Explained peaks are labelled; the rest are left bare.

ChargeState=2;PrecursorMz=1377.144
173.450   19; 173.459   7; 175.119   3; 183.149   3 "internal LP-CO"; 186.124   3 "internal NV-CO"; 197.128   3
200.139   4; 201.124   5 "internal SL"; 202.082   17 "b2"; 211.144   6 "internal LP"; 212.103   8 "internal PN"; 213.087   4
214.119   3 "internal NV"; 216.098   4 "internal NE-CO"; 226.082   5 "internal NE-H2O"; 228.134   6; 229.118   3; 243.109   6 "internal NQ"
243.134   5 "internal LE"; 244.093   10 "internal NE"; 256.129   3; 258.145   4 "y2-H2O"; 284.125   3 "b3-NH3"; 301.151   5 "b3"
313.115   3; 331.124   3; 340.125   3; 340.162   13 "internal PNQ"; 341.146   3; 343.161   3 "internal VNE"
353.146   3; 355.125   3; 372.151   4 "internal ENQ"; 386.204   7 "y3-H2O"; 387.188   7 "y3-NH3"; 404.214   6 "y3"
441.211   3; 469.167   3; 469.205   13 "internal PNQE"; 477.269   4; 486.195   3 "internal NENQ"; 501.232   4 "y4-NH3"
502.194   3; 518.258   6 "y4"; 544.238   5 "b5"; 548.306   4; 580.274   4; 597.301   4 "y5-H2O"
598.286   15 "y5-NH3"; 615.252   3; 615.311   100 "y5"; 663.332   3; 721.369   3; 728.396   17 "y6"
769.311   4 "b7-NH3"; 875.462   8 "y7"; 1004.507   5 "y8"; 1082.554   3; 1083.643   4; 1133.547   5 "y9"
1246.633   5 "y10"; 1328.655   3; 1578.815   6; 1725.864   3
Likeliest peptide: SNVNENQNEFSLMLEEFLPNQEK [0.99]
Theoretical neutral mass: 2752.2650 Da
Intensity explained: 74%
Backbone bonds with an ion: 11 of 22
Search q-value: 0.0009
Protein: 4-hydroxy-3-methylbut-2-enyl diphosphate reductase (ispH, Q8RI52)
Position in protein: 288-310
Taxon: Fusobacterium nucleatum
Observed mass: 2752.273 Da
Cleavage: one end was not made by the enzyme

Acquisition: The material is from Fusobacterium nucleatum subsp. nucleatum ATCC 23726. Protein cleavage by trypsin. Acquisition: HCD on Orbitrap Fusion.